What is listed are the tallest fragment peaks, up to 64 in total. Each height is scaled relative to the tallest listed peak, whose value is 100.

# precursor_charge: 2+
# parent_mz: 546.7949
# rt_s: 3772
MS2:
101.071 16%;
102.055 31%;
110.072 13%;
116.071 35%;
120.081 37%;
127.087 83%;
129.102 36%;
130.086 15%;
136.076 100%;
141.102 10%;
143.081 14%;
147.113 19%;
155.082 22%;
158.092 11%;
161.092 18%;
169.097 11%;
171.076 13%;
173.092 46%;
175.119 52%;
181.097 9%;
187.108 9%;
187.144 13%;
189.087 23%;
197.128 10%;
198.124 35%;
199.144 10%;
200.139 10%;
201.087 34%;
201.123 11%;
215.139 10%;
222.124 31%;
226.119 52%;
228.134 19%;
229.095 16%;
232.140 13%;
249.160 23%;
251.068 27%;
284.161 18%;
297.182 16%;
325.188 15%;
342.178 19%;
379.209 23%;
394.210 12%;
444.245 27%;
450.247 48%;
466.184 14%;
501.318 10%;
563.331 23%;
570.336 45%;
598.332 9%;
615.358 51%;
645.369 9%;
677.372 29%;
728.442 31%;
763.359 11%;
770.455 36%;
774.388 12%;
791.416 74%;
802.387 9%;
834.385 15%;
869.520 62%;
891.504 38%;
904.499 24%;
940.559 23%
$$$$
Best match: STINNLAFGR
ID confidence: 0.99
Formula: C47H77N15O15 | Monoisotopic mass: 1091.5724 Da | Explained intensity: 27% | Bond coverage: 8 of 9 | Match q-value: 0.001 | Precursor neutral mass: 1091.575 Da | Cleavage: one end was not made by the enzyme | Stretches of unproven order: S1-T2
What each peak is: 120.081 F immonium, 158.092 y1-NH3, 161.092 a2, 171.076 b2-H2O, 175.119 y1, 189.087 b2, 232.140 y2, 284.161 b3-H2O, 342.178 int(INN), 379.209 y3, 450.247 y4, 563.331 y5, 677.372 y6, 774.388 y7-NH3, 791.416 y7, 904.499 y8

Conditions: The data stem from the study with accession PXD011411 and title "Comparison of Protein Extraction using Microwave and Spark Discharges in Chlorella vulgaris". The sample analysed here came from Chlorella vulgaris. Proteolysis was carried out with trypsin. Acquired on Q Exactive with HCD.